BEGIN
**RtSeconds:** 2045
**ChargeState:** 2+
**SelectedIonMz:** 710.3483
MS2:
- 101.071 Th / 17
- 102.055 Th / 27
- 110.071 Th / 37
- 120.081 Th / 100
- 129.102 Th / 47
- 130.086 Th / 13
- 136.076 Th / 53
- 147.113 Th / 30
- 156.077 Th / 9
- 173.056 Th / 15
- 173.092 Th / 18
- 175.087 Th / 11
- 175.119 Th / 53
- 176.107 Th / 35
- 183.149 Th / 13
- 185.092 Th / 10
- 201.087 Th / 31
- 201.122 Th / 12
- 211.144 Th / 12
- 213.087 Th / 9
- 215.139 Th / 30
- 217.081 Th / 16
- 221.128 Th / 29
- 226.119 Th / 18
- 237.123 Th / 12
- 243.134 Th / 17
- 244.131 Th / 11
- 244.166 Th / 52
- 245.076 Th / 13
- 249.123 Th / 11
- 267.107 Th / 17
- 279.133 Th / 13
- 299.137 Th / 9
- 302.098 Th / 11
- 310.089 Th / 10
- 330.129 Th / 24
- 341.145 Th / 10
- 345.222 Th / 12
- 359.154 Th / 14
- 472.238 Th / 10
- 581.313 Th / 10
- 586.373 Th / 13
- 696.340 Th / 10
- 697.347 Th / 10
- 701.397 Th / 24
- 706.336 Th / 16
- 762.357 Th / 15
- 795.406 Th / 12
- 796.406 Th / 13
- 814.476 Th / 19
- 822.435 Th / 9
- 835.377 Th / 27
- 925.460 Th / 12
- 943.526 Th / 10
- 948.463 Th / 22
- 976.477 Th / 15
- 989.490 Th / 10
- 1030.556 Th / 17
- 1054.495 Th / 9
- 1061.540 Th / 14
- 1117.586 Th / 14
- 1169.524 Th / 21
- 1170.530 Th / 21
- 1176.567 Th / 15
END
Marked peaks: 102.055 imm. E, 175.119 y1, 226.119 b2-18, 244.131 b2, 341.145 b3-18, 359.154 b3, 472.238 b4, 697.347 b6-17, 706.336 y6, 835.377 y7, 948.463 y8, 1061.540 y9, 1176.567 y10
Interpretation: DKDLIESLSEDR (confidence 90%)
Mods: none
Share of listed intensity explained: 20%
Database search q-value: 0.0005
Organism: Homo sapiens
Order not fixed by the main ion series: D1-K2, S7-D11

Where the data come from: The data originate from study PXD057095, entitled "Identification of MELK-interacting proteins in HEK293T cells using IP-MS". Material from Homo sapiens was analysed. Conditions of this sample: strain: HEK293T; material: cell lysate; extract: anti-FLAG immunoprecipitate, 3×FLAG peptide eluate; time: 48 h after transfection. Enzyme: trypsin. Acquisition: HCD on Q Exactive HF.